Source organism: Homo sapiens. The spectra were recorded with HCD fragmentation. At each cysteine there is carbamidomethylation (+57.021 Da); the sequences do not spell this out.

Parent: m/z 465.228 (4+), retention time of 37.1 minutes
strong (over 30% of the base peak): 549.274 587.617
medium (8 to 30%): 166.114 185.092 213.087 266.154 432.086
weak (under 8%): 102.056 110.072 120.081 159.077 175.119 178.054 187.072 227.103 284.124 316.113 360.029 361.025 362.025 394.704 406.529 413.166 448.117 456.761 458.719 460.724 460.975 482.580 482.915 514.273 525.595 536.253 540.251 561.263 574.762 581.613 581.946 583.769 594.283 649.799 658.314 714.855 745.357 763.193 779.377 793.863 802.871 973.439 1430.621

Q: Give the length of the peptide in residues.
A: Number of residues: 15.

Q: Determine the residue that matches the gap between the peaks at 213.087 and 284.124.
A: The gap equals 71.037 and corresponds to alanine (A), which has a residue mass of 71.037.

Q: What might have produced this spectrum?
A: PDAELQRMEQEAERR (almost certain)

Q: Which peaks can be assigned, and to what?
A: 102.056 is immonium E, 159.077 is DA-CO internal, 166.114 is y2^2, 175.119 is y1, 185.092 is a2, 187.072 is DA internal, 213.087 is b2, 266.154 is y4^2, 284.124 is b3, 316.113 is DAE internal, 394.704 is y6^2, 413.166 is b4, 460.724 is parent-H2O^4, 460.975 is parent-NH3^4, 482.580 is y11^3, 482.915 is y11^3+i, 514.273 is y4-NH3, 525.595 is y12^3, 549.274 is y13^3, 587.617 is y14^3, 594.283 is y9-NH3^2, 658.314 is y10-NH3^2, 714.855 is y11-NH3^2, 779.377 is y12-NH3^2